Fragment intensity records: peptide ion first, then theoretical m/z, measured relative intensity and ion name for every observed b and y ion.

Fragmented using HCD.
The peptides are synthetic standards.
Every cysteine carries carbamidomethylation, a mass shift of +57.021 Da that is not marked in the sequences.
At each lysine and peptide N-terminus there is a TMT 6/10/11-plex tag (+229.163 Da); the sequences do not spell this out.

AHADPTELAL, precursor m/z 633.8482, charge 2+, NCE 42
132.102 [0.07] (y1)
203.139 [0.08] (y2)
301.207 [0.12] (b1)
361.195 [0.16] (b5(2+))
411.719 [0.16] (b6(2+))
438.266 [0.26] (b2)
476.240 [0.11] (b7(2+))
509.303 [0.18] (b3)
624.330 [1.00] (b4)
721.383 [0.01] (b5)
822.431 [0.02] (b6)
951.473 [0.06] (b7)

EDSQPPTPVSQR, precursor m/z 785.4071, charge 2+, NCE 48
175.119 [0.41] (y1)
303.178 [0.07] (y2)
359.213 [0.33] (b1)
390.210 [0.08] (y3)
474.240 [1.00] (b2)
489.278 [0.03] (y4)
561.272 [0.39] (b3)
586.331 [0.13] (y5)
687.378 [0.01] (y6)
689.330 [0.42] (b4)
784.431 [0.04] (y7)
786.383 [0.04] (b5)
881.484 [0.06] (y8)
1096.575 [0.02] (y10)

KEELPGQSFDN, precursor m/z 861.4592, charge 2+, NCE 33
133.061 [0.08] (y1)
248.088 [0.23] (y2)
395.156 [0.06] (y3)
482.188 [0.06] (y4)
528.329 [0.20] (b5(2+))
556.839 [0.25] (b6(2+))
587.428 [0.16] (b1)
610.247 [0.02] (y5)
620.869 [0.96] (b7(2+))
664.385 [0.71] (b8(2+))
667.268 [0.01] (y6)
716.471 [0.14] (b2)
737.919 [0.17] (b9(2+))
764.321 [0.41] (y7)
795.432 [1.00] (b10(2+))
845.513 [0.71] (b3)
877.405 [0.04] (y8)
958.597 [0.73] (b4)
1055.650 [0.02] (b5)
1112.672 [0.09] (b6)
1240.730 [0.12] (b7)
1327.762 [0.04] (b8)

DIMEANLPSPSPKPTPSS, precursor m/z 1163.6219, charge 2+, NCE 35
193.082 [0.02] (y2)
290.135 [0.27] (y3)
345.197 [0.57] (b1)
391.182 [0.02] (y4)
458.281 [0.37] (b2)
488.235 [0.07] (y5)
563.819 [0.01] (y9(2+))
589.322 [0.34] (b3)
607.335 [0.01] (y10(2+))
655.861 [0.02] (y11(2+))
718.364 [0.57] (b4)
789.401 [0.44] (b5)
845.493 [0.06] (y6)
903.444 [1.00] (b6)
920.008 [0.22] (b13(2+))
942.546 [0.40] (y7)
1016.528 [0.64] (b7)
1019.058 [0.07] (b15(2+))
1029.578 [0.04] (y8)
1113.581 [0.02] (b8)
1126.631 [0.24] (y9)
1200.613 [0.07] (b9)
1213.663 [0.05] (y10)
1310.715 [0.30] (y11)
1384.698 [0.04] (b11)
1423.799 [0.04] (y12)

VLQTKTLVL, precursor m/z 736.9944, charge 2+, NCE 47
231.170 [0.18] (y2)
329.239 [1.00] (b1)
442.323 [0.48] (b2)
514.847 [0.18] (b5(2+))
565.371 [0.21] (b6(2+))
570.381 [0.51] (b3)
621.913 [0.07] (b7(2+))
671.429 [0.19] (b4)
903.608 [0.06] (y6)
1031.666 [0.03] (y7)
1144.750 [0.02] (y8)

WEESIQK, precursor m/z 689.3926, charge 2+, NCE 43
376.276 [0.64] (y1)
416.250 [0.80] (b1)
417.250 [0.12] (y5(2+))
504.334 [0.49] (y2)
545.292 [0.89] (b2)
617.418 [0.13] (y3)
674.335 [1.00] (b3)
704.450 [0.21] (y4)
761.367 [0.67] (b4)
833.493 [0.07] (y5)
874.451 [0.09] (b5)
962.536 [0.09] (y6)
1002.509 [0.03] (b6)

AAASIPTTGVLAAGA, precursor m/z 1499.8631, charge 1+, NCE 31
301.207 [0.08] (b1)
372.244 [0.13] (b2)
402.235 [0.01] (y5)
443.282 [0.20] (b3)
530.314 [0.86] (b4)
643.398 [1.00] (b5)
740.450 [0.03] (b6)
841.498 [0.09] (b7)
857.473 [0.12] (y10)
942.546 [0.07] (b8)
999.567 [0.12] (b9)
1098.636 [0.19] (b10)
1211.720 [0.12] (b11)
1282.757 [0.14] (b12)
1353.794 [0.07] (b13)
1410.815 [0.01] (b14)

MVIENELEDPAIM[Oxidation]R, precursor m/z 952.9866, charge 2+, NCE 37
175.119 [0.42] (y1)
361.211 [0.96] (b1)
460.279 [1.00] (b2)
573.363 [0.50] (b3)
603.328 [0.50] (y5)
702.406 [0.46] (b4)
816.449 [0.27] (b5)
945.491 [0.54] (b6)
1058.575 [0.19] (b7)
1187.618 [0.15] (b8)
1302.645 [0.73] (b9)
1470.735 [0.08] (b11)

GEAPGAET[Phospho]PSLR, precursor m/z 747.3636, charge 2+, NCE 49
175.119 [0.67] (y1)
287.192 [0.30] (b1)
288.203 [0.13] (y2)
375.235 [0.03] (y3)
416.234 [1.00] (b2)
472.288 [0.59] (y4)
487.271 [0.53] (b3)
584.324 [0.06] (b4)
604.271 [0.02] (y11(2+))
641.346 [0.32] (b5)
712.383 [0.18] (b6)
841.425 [0.07] (b7)

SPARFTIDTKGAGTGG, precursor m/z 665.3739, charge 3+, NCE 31
133.061 [0.03] (y2)
234.108 [0.03] (y3)
291.130 [0.01] (y4)
317.202 [0.18] (b1)
321.200 [0.12] (b4(2+))
394.734 [0.02] (b5(2+))
419.188 [0.03] (y6)
445.258 [0.03] (b6(2+))
485.292 [0.03] (b3)
501.800 [0.04] (b7(2+))
559.314 [1.00] (b8(2+))
776.446 [0.04] (y7)
839.460 [0.12] (y15(2+))
877.494 [0.37] (y8)
992.521 [0.05] (y9)